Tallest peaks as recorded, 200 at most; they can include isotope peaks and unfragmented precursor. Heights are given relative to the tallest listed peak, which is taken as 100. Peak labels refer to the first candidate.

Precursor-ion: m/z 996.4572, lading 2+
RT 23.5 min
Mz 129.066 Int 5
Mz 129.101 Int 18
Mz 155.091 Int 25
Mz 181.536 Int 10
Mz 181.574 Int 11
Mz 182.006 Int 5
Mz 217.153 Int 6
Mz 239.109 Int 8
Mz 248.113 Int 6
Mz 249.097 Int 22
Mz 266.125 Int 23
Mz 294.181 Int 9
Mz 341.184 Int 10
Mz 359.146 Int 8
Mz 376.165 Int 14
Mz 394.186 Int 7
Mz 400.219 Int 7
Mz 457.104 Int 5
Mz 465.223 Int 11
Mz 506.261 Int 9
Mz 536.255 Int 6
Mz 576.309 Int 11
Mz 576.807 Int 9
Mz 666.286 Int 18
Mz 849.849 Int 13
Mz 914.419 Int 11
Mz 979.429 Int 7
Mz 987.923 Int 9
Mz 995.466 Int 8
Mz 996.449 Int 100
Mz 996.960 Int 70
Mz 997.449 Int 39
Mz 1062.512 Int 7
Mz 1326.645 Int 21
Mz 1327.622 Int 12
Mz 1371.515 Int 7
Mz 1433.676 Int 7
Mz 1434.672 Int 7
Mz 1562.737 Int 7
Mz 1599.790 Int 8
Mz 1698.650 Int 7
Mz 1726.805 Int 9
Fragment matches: [(248.113, "b2-H2O"), (249.097, "b2-NH3"), (266.125, "b2"), (294.181, "y2"), (341.184, "internal PDK"), (394.186, "b3"), (465.223, "b4"), (506.261, "y4"), (666.286, "y5"), (1326.645, "b12"), (1726.805, "y15")]
Possible identities:
1. HQQAKFGRNGSDC(+57.02)PDKF - fairly high, 90%
Modified residues: carbamidomethylation on C13
Calculated mass: 1990.9068 Da
Error: -3.5 ppm
Intensity explained: 23%
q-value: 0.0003
Species: Homo sapiens
Neutral mass: 1990.900 Da
Order taken from the database: H1-Q2, K5-D12, P14-D15, K16-F17

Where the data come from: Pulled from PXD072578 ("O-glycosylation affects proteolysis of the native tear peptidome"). Origin (species): Homo sapiens. Protease digestion: not performed. The spectra come from Orbitrap Eclipse, and fragmentation was by HCD.